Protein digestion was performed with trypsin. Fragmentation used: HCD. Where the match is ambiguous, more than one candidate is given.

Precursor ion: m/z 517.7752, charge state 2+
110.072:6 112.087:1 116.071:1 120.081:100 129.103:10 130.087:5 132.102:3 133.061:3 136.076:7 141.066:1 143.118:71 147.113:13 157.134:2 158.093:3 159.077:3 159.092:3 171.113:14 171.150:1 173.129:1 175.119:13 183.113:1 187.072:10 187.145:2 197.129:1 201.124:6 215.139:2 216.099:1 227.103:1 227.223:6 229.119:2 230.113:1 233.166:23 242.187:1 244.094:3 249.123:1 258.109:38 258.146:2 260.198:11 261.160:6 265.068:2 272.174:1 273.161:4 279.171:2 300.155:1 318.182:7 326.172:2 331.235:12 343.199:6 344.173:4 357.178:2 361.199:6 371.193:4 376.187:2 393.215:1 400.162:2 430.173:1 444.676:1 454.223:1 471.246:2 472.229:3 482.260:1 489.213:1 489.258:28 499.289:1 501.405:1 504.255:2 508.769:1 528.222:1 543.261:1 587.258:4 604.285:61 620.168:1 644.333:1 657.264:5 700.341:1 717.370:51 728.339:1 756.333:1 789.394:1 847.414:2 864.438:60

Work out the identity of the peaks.
y1 (175.119), y2 (361.199), y3 (489.258), y4 (604.285), y5 (717.370), y6 (864.438), b2 (171.113), b3 (318.182), y1-NH3 (158.093), y2-NH3 (344.173), y3-H2O (471.246), y3-NH3 (472.229), y4-NH3 (587.258), y5-NH3 (700.341), y6-NH3 (847.414), a2 (143.118), precursor-H2O^2 (508.769), internal-LD-CO (201.124), internal-DQ-CO (216.099), internal-LD (229.119), internal-IF-CO (233.166), internal-DQ (244.094), internal-IF (261.160), internal-LDQ (357.178), internal-FLD (376.187), internal-DQW (430.173), internal-LDQW (543.261), immonium R-NH3 (112.087), immonium F (120.081), immonium W (159.092)

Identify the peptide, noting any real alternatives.
- GIFLDQWR | 0.99

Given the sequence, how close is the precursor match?
The m/z calculates to 517.7745, so the error is +1.3 ppm.